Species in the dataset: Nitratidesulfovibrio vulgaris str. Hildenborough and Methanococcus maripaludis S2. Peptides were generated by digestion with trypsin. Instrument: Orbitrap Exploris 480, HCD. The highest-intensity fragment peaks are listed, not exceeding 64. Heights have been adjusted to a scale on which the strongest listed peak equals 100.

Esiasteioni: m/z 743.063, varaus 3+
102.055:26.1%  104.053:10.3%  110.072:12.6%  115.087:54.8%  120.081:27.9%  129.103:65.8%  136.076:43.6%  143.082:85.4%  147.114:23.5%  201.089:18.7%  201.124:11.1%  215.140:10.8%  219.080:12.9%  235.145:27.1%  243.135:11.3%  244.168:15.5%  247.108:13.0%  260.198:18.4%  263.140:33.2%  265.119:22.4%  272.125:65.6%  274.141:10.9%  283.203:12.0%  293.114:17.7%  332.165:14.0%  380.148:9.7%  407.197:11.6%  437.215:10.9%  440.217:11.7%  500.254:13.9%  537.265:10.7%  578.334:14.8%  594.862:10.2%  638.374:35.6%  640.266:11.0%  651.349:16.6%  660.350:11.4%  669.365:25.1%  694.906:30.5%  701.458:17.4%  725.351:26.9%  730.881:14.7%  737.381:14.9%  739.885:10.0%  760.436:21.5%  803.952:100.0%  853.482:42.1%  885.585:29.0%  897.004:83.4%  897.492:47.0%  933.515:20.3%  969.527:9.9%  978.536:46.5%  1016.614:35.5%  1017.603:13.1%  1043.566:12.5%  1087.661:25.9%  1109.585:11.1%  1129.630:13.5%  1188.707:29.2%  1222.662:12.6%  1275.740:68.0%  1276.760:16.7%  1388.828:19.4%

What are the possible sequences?
AAEYSVSMLSTAMALKEALIK - high

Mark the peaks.
803.952,y15 2+
143.082,b2
897.004,y17 2+
1275.740,y12
129.103,y1-H2O
272.125,b3
115.087,a2
978.536,y18 2+
136.076,imm(Y)
853.482,y16 2+
638.374,y12 2+
1016.614,y9
1188.707,y11
885.585,y8
102.055,imm(E)
1087.661,y10
147.114,y1
265.119,internal-EY-CO
760.436,y14 2+
1388.828,y13
201.089,internal-AE
260.198,y2
293.114,internal-EY
701.458,y6
332.165,internal-SML
219.080,internal-SM
201.124,internal-LS
274.141,internal-SVS
104.053,imm(M)
594.862,y11 2+
969.527,y18-H2O 2+
380.148,internal-EYS

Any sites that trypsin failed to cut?
1 missed: after K16.